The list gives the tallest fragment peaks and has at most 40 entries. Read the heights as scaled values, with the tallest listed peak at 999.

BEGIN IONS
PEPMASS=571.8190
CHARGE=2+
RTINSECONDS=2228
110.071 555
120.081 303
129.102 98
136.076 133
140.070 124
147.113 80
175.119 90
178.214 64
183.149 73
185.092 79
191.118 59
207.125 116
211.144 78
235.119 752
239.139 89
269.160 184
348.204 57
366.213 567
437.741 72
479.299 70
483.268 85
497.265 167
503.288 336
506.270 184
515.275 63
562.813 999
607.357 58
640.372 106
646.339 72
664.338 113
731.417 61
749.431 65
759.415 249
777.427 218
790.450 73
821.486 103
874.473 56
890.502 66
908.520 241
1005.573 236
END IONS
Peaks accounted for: 269.160 y2 | 366.213 y3 | 479.299 y4 | 607.357 y5 | 821.486 y7 | 908.520 y8 | 1005.573 y9 | 503.288 y9²⁺ | 235.119 b2 | 664.338 b6 | 777.427 b7 | 874.473 b8 | 437.741 b8²⁺ | 506.270 b9²⁺ | 348.204 y3-H2O | 890.502 y8-H2O | 646.339 b6-H2O | 759.415 b7-H2O | 497.265 b9-H2O²⁺ | 207.125 a2 | 749.431 a7 | 562.813 prec-H2O²⁺ | 183.149 int. LP-CO | 185.092 int. PS | 211.144 int. LP | 640.372 int. PSTLQL | 110.071 H immonium
Ranked matches:
1. HPSTLQLPHL: 0.99
Modifications: none
Monoisotopic mass: 1141.6244 Da
Bond coverage: 8 of 9
Termini: one end was not made by the enzyme
Order taken from the database: T4-L5

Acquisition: The sample: run type: standard; material: synthetic tryptic peptide pool. Data were collected with HCD fragmentation on Orbitrap Fusion ETD. These are synthetic peptides, not a digest.